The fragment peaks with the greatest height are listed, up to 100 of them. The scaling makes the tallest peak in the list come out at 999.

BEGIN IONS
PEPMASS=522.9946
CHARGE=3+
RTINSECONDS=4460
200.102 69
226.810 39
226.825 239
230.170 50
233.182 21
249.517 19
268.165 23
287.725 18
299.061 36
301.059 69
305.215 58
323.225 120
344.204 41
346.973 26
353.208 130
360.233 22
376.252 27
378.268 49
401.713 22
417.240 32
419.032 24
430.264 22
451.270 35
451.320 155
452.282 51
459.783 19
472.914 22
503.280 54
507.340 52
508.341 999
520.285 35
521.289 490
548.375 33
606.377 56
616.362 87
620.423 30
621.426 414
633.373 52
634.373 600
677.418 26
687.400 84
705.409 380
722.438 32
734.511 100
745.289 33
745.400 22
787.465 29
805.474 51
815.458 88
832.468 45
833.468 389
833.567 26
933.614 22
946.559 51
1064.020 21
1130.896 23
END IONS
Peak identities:
451.320 → y1 +K[TMTpro]
508.341 → y2 +G
621.426 → y3 +L
734.511 → y4 +L
521.289 → b2 +[TMTpro]-TD
634.373 → b3 +I
705.409 → b4 +A
833.468 → b5 +Q
946.559 → b6 +L
503.280 → b2-H2O
616.362 → b3-H2O
687.400 → b4-H2O
815.458 → b5-H2O
378.268 → a1
606.377 → a3
677.418 → a4
805.474 → a5
200.102 → internal-AQ
305.215 → tag ion
Candidates: {"[TMTpro]-TDIAQLLGK[TMTpro]": 0.99}
Mods: a TMTpro tag on the N-terminus and a TMTpro tag on K9 | Molecular formula: C58[13C]14H125N13[15N]4O20 | Monoisotopic mass: 1565.9638 Da | Bonds covered: 7 of 8 | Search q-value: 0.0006 | Precursor neutral mass: 1565.962 Da

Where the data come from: Digestion protease: trypsin. Measured on Orbitrap Fusion Lumos.